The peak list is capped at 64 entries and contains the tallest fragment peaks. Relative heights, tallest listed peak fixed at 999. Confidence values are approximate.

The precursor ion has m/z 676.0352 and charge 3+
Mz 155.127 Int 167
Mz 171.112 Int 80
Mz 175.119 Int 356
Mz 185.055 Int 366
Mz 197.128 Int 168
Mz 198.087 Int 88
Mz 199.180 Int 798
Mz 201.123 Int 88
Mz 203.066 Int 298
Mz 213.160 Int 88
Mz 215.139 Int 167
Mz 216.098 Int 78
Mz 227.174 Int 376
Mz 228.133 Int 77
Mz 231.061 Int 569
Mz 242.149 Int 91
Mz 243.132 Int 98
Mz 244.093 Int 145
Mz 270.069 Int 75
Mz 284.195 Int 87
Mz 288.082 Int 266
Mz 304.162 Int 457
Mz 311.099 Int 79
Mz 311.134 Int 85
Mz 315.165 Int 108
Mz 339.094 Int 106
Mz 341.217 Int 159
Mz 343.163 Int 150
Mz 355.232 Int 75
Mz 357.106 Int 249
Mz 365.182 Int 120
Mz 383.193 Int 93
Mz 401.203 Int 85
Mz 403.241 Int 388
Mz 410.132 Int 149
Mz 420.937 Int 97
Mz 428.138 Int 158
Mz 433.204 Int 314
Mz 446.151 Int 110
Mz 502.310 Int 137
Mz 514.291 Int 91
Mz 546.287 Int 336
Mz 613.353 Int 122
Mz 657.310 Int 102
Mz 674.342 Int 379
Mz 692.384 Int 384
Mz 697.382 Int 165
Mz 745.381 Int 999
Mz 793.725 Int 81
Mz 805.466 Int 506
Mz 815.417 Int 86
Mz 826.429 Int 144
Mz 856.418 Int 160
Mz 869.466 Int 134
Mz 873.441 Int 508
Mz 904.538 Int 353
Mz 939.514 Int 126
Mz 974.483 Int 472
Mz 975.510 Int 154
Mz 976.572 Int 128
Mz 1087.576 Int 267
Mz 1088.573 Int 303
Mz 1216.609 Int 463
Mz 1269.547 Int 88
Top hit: IIGAVDQIQ(deam)LTQAQLEER
Match probability: 85%
Error: +4.7 ppm | Intensity explained: 55% | Protein match: Caveolae-associated protein 1 (CAVIN1, Q6NZI2) | Position in protein: 61-78 | Taxon: Homo sapiens | Neutral mass: 2025.084 Da | Order not shown by the fragments: V5-Q7
What each peak is: int(IG) 171.112 | y1 175.119 | int(LT-H2O) 197.128 | a2 199.180 | int(LT) 215.139 | int(DQ-CO) 216.098 | b2 227.174 | int(GAV) 228.133 | int(QI) 242.149 | int(IQ(deam)) 243.132 | int(DQ) 244.093 | b3 284.195 | y2 304.162 | int(IGAV) 341.217 | b4 355.232 | y3 433.204 | y4 546.287 | y5-NH3 657.310 | y5 674.342 | b7 697.382 | y6 745.381 | y7-NH3 856.418 | y7 873.441 | b9 939.514 | y8 974.483 | y9 1087.576 | y9 iso1 1088.573 | y10 1216.609

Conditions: Species sampled: Homo sapiens. The protease used was trypsin. Fragmentation type: HCD.